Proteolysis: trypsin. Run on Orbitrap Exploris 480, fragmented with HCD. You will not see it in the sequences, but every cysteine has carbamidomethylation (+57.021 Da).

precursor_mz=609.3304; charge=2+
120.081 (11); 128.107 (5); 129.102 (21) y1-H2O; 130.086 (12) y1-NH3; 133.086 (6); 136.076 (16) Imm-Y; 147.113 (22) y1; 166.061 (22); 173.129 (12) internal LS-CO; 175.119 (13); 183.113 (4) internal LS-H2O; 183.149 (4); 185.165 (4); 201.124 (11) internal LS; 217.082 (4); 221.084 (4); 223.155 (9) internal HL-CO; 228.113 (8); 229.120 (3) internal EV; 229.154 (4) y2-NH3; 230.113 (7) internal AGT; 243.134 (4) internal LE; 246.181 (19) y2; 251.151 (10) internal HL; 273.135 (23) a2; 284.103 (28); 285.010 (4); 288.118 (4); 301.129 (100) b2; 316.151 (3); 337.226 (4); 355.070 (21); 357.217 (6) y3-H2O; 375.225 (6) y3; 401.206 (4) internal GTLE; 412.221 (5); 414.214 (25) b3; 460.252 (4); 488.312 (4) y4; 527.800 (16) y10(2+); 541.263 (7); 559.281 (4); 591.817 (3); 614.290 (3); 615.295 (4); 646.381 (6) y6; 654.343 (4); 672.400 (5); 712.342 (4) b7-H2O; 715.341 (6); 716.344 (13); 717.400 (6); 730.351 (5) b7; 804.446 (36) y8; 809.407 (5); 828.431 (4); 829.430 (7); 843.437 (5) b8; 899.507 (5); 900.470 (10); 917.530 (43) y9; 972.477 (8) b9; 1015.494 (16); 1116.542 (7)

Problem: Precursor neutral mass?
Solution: From (m/z − 1.00728) × 2 we get 1216.646 Da.

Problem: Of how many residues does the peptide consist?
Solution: 11 amino acid residues.

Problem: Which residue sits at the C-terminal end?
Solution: Lysine (K)

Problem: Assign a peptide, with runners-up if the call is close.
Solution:
#1 YHLSAGTLEVK (0.99)

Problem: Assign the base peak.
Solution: m/z 301.129, ion b2, the first 2 residues (YH), charge 1+.

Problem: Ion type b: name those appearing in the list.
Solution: b2, b3, b7, b8 and b9.

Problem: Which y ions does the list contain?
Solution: y1, y2, y3, y4, y6, y8, y9 and y10.